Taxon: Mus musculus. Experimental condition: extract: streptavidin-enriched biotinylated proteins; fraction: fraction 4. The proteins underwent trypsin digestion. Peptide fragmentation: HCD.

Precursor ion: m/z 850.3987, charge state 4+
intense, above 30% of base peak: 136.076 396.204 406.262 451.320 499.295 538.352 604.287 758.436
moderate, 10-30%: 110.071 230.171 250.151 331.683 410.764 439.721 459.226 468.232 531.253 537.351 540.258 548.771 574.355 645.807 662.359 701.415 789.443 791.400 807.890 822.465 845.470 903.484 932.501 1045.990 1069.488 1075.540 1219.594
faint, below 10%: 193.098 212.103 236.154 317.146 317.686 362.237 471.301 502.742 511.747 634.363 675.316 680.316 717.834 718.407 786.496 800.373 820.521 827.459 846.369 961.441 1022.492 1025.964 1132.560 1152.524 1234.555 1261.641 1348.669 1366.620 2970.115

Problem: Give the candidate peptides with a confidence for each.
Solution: [TMTpro]-GHYESGSGQTSGFGQHESGSGQSSGYSK[TMTpro]
Reliability: 0.99

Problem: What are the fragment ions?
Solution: immonium H (110.071), immonium Y (136.076), b2++ (250.151), internal QTS (317.146), b3++ (331.683), b1 (362.237), b4++ (396.204), b5++ (439.721), y1 (451.320), b6-H2O++ (459.226), b6++ (468.232), a2 (471.301), b2 (499.295), b7-H2O++ (502.742), b7++ (511.747), b8-H2O++ (531.253), y2 (538.352), b8++ (540.258), b9++ (604.287), a3 (634.363), b10-H2O++ (645.807), b3 (662.359), y3 (701.415), b12-H2O++ (717.834), y4 (758.436), b4 (791.400), b13++ (800.373), y13++ (807.890), y5-H2O (827.459), y5 (845.470), y6 (932.501), b16++ (961.441), b7 (1022.492), b17++ (1025.964), y18++ (1045.990), b18++ (1069.488), y10 (1261.641), y11 (1348.669)